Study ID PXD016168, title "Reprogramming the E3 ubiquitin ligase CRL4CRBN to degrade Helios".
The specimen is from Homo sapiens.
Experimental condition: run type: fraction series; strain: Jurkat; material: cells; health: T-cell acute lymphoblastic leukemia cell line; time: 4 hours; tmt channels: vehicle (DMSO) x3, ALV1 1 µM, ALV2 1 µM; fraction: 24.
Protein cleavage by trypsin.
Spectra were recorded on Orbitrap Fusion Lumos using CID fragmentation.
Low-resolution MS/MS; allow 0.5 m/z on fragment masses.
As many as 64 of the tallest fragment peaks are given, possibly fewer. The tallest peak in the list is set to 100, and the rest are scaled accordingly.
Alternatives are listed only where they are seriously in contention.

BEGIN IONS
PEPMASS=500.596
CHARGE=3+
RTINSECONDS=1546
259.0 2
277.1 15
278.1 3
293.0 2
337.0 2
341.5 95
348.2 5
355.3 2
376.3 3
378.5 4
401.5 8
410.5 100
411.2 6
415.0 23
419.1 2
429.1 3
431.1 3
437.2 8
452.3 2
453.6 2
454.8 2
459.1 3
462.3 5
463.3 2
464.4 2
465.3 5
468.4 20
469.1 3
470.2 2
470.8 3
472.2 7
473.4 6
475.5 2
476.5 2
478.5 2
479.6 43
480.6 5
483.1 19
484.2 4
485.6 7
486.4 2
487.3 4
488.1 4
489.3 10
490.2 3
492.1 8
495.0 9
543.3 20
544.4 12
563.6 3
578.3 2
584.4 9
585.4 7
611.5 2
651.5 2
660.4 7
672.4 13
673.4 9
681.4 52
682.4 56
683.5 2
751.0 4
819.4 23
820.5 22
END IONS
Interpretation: [+229.1629]-ELAEM[+15.9949]PPPQSR
Probability: 0.99
Could also be: none found
Modifications: a TMT 6/10/11-plex tag on the N-terminus and oxidation on M5
Theoretical neutral mass: 1498.7653 Da
Share of listed intensity explained: 55%
Backbone bonds with an ion: 5 of 10
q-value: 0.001
Protein: Probable helicase with zinc finger domain (HELZ, P42694)
Residues: 1593-1603
Neutral mass: 1498.766 Da
Residues whose order the peaks leave open: E1-A3, P8-R11
Marked peaks: 487.3 -> y4; 584.4 -> y5; 681.4 -> y6; 341.5 -> y6++; 415.0 -> y7++; 479.6 -> y8++; 543.3 -> b3; 672.4 -> b4; 819.4 -> b5; 410.5 -> b5++; 401.5 -> b5-H2O++; 495.0 -> p-H2O+++